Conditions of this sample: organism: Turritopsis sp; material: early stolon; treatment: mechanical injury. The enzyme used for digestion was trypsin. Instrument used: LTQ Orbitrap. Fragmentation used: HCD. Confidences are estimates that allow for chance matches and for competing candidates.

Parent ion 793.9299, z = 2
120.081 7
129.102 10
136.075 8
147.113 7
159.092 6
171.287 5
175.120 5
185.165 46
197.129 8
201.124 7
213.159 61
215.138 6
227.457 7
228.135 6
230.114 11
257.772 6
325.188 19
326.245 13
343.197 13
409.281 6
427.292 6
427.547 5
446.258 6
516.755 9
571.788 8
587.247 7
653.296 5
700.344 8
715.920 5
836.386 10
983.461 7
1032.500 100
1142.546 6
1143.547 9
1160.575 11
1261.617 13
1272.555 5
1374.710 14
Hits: {"IVLTQPVC(cam)TEIGEK": 0.99}
Elemental formula: C69H119N17O23S; Monoisotopic mass: 1585.8385 Da; Precursor mass error: +4.2 ppm; Cleavages seen: 7 of 13; Order not fixed by the main ion series: I1-V2, P6-V7, C8-E10, I11-E13
Labelled peaks: 129.10 = y1-H2O | 147.11 = y1 | 185.17 = a2 | 197.13 = int. PV | 213.16 = b2 | 215.14 = int. LT | 230.11 = int. TQ | 325.19 = int. QPV | 326.25 = b3 | 343.20 = int. LTQ | 409.28 = b4-H2O | 427.29 = b4 | 446.26 = y4 | 516.76 = y9++ | 571.79 = y10-H2O++ | 587.25 = int. PVC(cam)TE | 836.39 = y7 | 1032.50 = y9 | 1142.55 = y10-H2O | 1143.55 = y10-NH3 | 1160.58 = y10 | 1261.62 = y11 | 1374.71 = y12